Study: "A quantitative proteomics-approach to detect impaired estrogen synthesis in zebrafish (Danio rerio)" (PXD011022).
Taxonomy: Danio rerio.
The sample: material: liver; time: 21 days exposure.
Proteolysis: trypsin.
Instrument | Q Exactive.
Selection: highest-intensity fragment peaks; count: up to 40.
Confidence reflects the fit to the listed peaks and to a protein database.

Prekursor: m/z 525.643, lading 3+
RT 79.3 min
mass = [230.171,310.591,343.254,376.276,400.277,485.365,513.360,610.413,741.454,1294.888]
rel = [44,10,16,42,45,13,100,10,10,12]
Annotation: y1 at 376.276; b1 at 343.254; b2 at 400.277; b3 at 513.360; b4 at 610.413; b5 at 741.454; a3 at 485.365; whole tag at 230.171
First choice: (+229.16)-LGIPMLETDK(+229.16)
Reliability: 0.99
Chemical formula: C65[13C]8H125N13[15N]2O20S
Share of listed intensity explained: 93%
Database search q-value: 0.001
Species: Danio rerio
Neutral mass: 1573.907 Da
Residues whose order the peaks leave open: L6-D9